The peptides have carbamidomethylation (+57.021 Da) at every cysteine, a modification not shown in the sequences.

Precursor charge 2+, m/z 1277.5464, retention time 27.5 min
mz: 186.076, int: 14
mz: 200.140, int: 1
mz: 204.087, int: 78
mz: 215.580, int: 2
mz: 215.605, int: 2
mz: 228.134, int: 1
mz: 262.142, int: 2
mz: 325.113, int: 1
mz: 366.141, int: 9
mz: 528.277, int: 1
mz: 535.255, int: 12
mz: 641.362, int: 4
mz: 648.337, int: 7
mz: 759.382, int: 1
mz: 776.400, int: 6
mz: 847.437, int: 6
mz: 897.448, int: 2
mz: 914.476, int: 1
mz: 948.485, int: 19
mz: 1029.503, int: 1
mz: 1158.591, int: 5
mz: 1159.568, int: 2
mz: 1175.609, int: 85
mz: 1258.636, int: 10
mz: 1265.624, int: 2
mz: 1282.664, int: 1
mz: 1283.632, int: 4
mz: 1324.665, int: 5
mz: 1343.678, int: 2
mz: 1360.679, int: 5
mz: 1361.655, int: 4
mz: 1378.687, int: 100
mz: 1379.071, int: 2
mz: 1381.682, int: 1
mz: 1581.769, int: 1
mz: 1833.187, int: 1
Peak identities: 262.142 [y2 +DK] | 535.255 [y4 +CI] | 648.337 [y5 +I] | 776.400 [y6 +Q] | 847.437 [y7 +A] | 948.485 [y8 +T] | 228.134 [b2 +NI] | 528.277 [b5 +TAQ] | 641.362 [b6 +I] | 914.476 [b8 +CI] | 1029.503 [b9 +D] | 759.382 [y6-NH3] | 897.448 [b8-NH3] | 200.140 [a2] | 186.076 [HexNAc-H2O oxonium] | 204.087 [HexNAc oxonium] | 366.141 [HexHexNAc oxonium] | 1175.609 [Y0] | 1378.687 [Y1] | 1581.769 [Y2]
Call: N[Glycan:HexNAc2Hex6]ITAQICIDK, very likely, 90%
Molecular formula: C101H172N16O57S
Calculated mass: 2553.0773 Da
Error: +0.4 ppm
Explained intensity: 88%
Residues the ladder does not order: N1-I2, C7-I8

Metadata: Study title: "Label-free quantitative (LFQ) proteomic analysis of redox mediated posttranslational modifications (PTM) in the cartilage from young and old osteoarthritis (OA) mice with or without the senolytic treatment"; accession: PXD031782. Derived from Mus musculus. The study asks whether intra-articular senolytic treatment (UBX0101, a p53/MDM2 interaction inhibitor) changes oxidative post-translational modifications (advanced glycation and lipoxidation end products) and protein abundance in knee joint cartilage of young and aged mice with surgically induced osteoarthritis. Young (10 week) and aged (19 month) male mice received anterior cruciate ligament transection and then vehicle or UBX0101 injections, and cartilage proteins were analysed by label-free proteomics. Recorded for this sample: strain: C57BL/6; material: knee joint cartilage; health: osteoarthritis (anterior cruciate ligament transection). Proteins were subjected to digestion with trypsin. MS used: Q Exactive HF.